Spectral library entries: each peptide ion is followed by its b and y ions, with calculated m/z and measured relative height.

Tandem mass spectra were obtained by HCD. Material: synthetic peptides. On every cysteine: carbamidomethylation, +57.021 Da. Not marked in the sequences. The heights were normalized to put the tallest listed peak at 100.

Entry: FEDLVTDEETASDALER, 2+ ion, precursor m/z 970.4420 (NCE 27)
(1336.586 100) [y12]
(392.145 52) [b3]
(1337.574 43) [b12]
(505.229 28) [b4]
(1235.539 28) [y11]
(1435.655 28) [y13]
(862.427 20) [y8]
(1120.512 19) [y10]
(991.469 17) [y9]
(604.298 15) [b5]
(690.342 14) [y6]
(761.379 13) [y7]
(277.118 11) [b2]
(488.283 10) [y4]
(175.119 6) [y1]
(304.162 5) [y2]
(603.310 5) [y5]
(705.345 5) [b6]
(417.246 4) [y3]
(1663.766 4) [y15]
(820.372 3) [b7]
(949.415 3) [b8]
(1548.739 3) [y14]
(1078.458 2) [b9]

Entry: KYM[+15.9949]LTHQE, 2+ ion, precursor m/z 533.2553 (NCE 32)
(790.392 100) [b6]
(459.729 79) [b7(2+)]
(937.408 77) [y7]
(774.345 63) [y6]
(276.119 60) [y2]
(413.178 60) [y3]
(627.310 48) [y5]
(395.699 33) [b6(2+)]
(514.226 29) [y4]
(292.166 17) [b2]
(653.333 15) [b5]

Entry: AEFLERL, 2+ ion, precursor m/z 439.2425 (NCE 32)
(677.398 100) [y5]
(530.330 46) [y4]
(417.246 39) [y3]
(201.087 33) [b2]
(288.203 12) [y2]
(806.441 8) [y6]
(339.203 3) [y5(2+)]
(348.155 3) [b3]
(265.668 2) [y4(2+)]

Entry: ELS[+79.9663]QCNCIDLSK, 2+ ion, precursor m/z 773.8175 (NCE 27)
(462.256 100) [y4]
(234.145 98) [y2]
(1009.444 87) [y8]
(849.413 67) [y7]
(347.229 43) [y3]
(735.371 42) [y6]
(147.113 31) [y1]
(575.340 26) [y5]
(1304.501 16) [y10]
(1137.503 11) [y9]
(243.134 9) [b2]
(505.226 7) [y8(2+)]

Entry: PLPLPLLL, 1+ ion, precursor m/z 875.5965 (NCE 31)
(211.144 100) [b2]
(455.323 79) [y4]
(421.281 70) [b4]
(308.197 68) [b3]
(665.460 39) [y6]
(744.502 16) [b7]
(245.186 12) [y2]
(631.418 12) [b6]
(518.334 11) [b5]
(568.407 11) [y5]
(778.544 8) [y7]

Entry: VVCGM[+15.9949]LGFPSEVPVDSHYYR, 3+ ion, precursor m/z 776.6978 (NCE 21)
(724.844 100) [y12(2+)]
(1036.485 100) [y8]
(518.746 95) [y8(2+)]
(826.889 85) [y14(2+)]
(725.337 75) [y5]
(1065.475 72) [y18(2+)]
(985.459 51) [y17(2+)]
(880.406 39) [b8]
(883.431 33) [y15(2+)]
(199.144 30) [b2]
(676.316 28) [b6]
(359.175 26) [b3]
(798.378 23) [y13(2+)]
(956.949 21) [y16(2+)]
(563.232 15) [b5]
(733.337 15) [b7]
(1193.533 15) [b11]
(1448.680 11) [y12]
(363.172 8) [y5(2+)]
(1292.601 8) [b12]
(175.119 7) [y1]
(568.280 7) [y9(2+)]
(1135.553 7) [y9]

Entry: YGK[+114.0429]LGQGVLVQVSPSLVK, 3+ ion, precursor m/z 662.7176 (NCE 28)
(857.509 100) [y8]
(729.451 90) [y7]
(630.382 84) [y6]
(917.484 59) [b8]
(956.578 56) [y9]
(1030.568 44) [b9]
(543.350 38) [y5]
(1069.662 26) [y10]
(515.788 19) [b9(2+)]
(818.416 19) [b7]
(576.314 17) [b4]
(459.246 16) [b8(2+)]
(761.394 16) [b6]
(463.230 14) [b3]
(1129.636 14) [b10]
(478.792 10) [y9(2+)]
(429.258 9) [y8(2+)]
(565.322 9) [b10(2+)]
(629.351 9) [b11(2+)]
(147.113 7) [y1]
(633.336 6) [b5]
(246.181 5) [y2]
(315.695 5) [y6(2+)]
(409.711 4) [b7(2+)]
(1257.695 4) [b11]
(221.092 3) [b2]
(272.179 3) [y5(2+)]
(535.334 3) [y10(2+)]
(678.885 3) [b12(2+)]
(359.265 2) [y3]
(446.297 2) [y4]
(1225.751 2) [y12]
(722.401 1) [b13(2+)]

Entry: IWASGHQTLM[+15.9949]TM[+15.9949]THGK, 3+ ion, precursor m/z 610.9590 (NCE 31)
(766.353 100) [y14(2+)]
(859.393 41) [y15(2+)]
(300.171 32) [b2]
(730.835 22) [y13(2+)]
(690.324 10) [y6]
(837.359 10) [y7]
(687.319 9) [y12(2+)]
(658.808 8) [y11(2+)]
(1051.491 8) [y9]
(341.193 7) [y3]
(204.134 6) [y2]
(1179.550 5) [y10]
(147.113 4) [y1]
(442.241 4) [y4]
(950.443 4) [y8]
(371.208 3) [b3]
(589.276 3) [y5]
(590.278 3) [y10(2+)]
(881.426 3) [b8]
(526.249 2) [y9(2+)]
(419.183 1) [y7(2+)]
(571.277 1) [b10(2+)]
(745.842 1) [b13(2+)]

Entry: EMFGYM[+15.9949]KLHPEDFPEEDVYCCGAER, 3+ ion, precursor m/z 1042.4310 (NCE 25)
(986.888 100) [y16(2+)]
(1484.578 69) [y12]
(915.345 52) [y7]
(742.793 48) [y12(2+)]
(1153.517 46) [b9]
(747.823 45) [b12(2+)]
(821.357 28) [b13(2+)]
(1129.440 27) [y9]
(752.281 25) [y6]
(816.327 25) [y13(2+)]
(1359.567 23) [y22(2+)]
(1056.440 22) [b17(2+)]
(261.090 21) [b2]
(1014.413 20) [y8]
(1631.646 20) [y13]
(1258.483 18) [y10]
(1433.101 15) [y23(2+)]
(1055.417 14) [y17(2+)]
(1249.525 13) [y20(2+)]
(1387.525 13) [y11]
(934.405 12) [b15(2+)]
(1176.007 12) [y19(2+)]
(1016.458 11) [b8]
(1105.974 11) [b18(2+)]
(592.251 10) [y5]
(690.310 10) [b11(2+)]
(998.926 10) [b16(2+)]
(175.119 8) [y1]
(1972.769 8) [y16]
(1746.673 7) [y14]
(432.220 6) [y4]
(1187.506 6) [b19(2+)]
(1641.708 6) [b13]
(1111.959 5) [y18(2+)]
(376.644 4) [y6(2+)]
(408.159 4) [b3]
(465.180 4) [b4]
(577.262 4) [b9(2+)]
(628.244 4) [b5]
(375.199 3) [y3]
(507.710 3) [y8(2+)]
(1331.056 3) [y21(2+)]
(1494.639 3) [b12]

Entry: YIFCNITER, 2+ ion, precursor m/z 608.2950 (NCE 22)
(939.435 100) [y7]
(470.221 51) [y7(2+)]
(277.155 48) [b2]
(792.367 24) [y6]
(632.336 12) [y5]
(405.209 11) [y3]
(424.223 7) [b3]
(526.763 5) [y8(2+)]
(518.293 4) [y4]
(304.162 3) [y2]
(584.254 3) [b4]
(811.381 3) [b6]
(1052.519 3) [y8]
(175.119 2) [y1]
(698.297 1) [b5]